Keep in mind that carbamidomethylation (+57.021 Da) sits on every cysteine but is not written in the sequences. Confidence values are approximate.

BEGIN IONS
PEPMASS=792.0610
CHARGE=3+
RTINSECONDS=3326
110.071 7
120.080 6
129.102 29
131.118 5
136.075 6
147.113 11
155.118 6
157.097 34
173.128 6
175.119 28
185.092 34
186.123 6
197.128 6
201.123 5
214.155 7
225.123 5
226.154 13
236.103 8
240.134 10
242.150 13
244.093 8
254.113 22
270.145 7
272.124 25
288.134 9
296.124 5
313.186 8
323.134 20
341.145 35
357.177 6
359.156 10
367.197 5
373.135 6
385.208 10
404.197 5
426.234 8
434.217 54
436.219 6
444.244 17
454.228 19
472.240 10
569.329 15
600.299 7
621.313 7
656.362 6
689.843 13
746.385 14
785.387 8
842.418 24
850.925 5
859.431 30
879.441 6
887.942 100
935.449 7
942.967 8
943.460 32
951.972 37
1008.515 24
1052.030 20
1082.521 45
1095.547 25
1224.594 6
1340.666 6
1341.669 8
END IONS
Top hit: SPSSLQGPELHGWRPPVDCVR
Probability: 0.99
Mods: only the fixed ones
Calculated mass: 2373.1648 Da
Backbone bonds with an ion: 12 of 20
Protein: GDNF family receptor alpha-2 (GFRA2, O00451)
Position in protein: 22-42
Measured neutral mass: 2373.161 Da
Order taken from the database: S1-P2, P8-E9, G12-R14, P15-D18, C19-V20
Assigned peaks: immonium H at 110.07, a2 at 157.10, internal SL-CO at 173.13, y1 at 175.12, b2 at 185.09, internal PV at 197.13, internal SL at 201.12, internal LQ-CO at 214.16, internal LQ at 242.15, b3-H2O at 254.11, b3 at 272.12, b4-H2O at 341.15, b4 at 359.16, internal PSSL at 385.21, y3 at 434.22, a5 at 444.24, b5-H2O at 454.23, b5 at 472.24, b6 at 600.30, y10++ at 621.31, y11++ at 689.84, y12++ at 746.39, y7 at 842.42, y14-NH3++ at 850.93, y14++ at 859.43, y15++ at 887.94, y16-H2O++ at 942.97, y16-NH3++ at 943.46, y16++ at 951.97, y17++ at 1008.52, y18++ at 1052.03, y19++ at 1095.55, y10-NH3 at 1224.59

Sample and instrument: Species of origin: Homo sapiens. Experimental condition: clinical group: histologically normal; time: adult; material: frontal cortex; extract: basic reversed-phase peptide fractionation; method: basic reversed-phase fractionation, LTQ Orbitrap Elite; fraction: 13. For these spectra the fragmentation method was HCD.